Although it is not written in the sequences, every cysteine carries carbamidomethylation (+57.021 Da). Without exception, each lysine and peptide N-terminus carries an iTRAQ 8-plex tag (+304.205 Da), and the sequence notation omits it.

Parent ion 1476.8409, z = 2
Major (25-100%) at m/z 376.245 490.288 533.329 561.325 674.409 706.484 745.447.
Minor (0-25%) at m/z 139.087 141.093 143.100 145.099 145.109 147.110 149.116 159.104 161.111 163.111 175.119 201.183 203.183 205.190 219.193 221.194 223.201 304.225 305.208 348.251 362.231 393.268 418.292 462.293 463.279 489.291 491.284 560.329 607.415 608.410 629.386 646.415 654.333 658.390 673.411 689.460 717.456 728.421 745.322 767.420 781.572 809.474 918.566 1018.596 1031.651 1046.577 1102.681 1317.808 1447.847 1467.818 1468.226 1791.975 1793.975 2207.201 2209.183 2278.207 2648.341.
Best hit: ANAIAPGFINTEMTLAIPDKVR with an M+2 precursor [0.90]; alternatively ANAIAPGFIN[+0.9840]TEMTLAIPDKVR with an M+1 precursor [0.10]
Formula: C118[13C]14H220N34[15N]2O37S
Share of listed intensity explained: 68%
Bond coverage: 13 of 21
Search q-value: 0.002
Species: Microcystis aeruginosa
Residues the ladder does not order: P6-F8, N10-E12, M13-L15, P18-D19, K20-V21
Ions assigned for the first candidate: y1 = 175.12, y3 = 706.48, y5 = 918.57, y6 = 1031.65, y7 = 1102.68, y10 = 1447.85, y13 = 1791.98, b1 = 376.25, b2 = 490.29, b3 = 561.33, b4 = 674.41, b5 = 745.45, b8 = 1046.58, y3-NH3 = 689.46, b5-NH3 = 728.42, a1 = 348.25, a2 = 462.29, a3 = 533.33, a4 = 646.42, a5 = 717.46, a8 = 1018.60, cleaved tag = 305.21

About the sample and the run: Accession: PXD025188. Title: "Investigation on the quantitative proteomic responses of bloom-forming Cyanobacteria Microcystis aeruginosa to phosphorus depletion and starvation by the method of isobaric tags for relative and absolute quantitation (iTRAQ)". Origin (species): Microcystis aeruginosa. The study asks how phosphorus limitation changes the proteome of the bloom-forming cyanobacterium Microcystis aeruginosa FACHB-905 and its microcystin production. Cultures were grown for 7 days at 5.4, 0.054 or 0 mg/L phosphorus, and biological replicates were combined in one 8-plex iTRAQ experiment. The runs are the 15 SCX fractions of that single labelled mixture. Conditions of this sample: strain: FACHB-905; material: cells; medium: BG-11 with varied phosphorus; time: 7 days; mixed conditions: phosphorus 5.4 mg/L (2 replicates), 0.054 mg/L (3 replicates), 0 mg/L (3 replicates); fraction: SCX fraction 10. The proteins were cleaved with trypsin. The peptide ions were fragmented by HCD; the mass spectrometer was Q Exactive HF.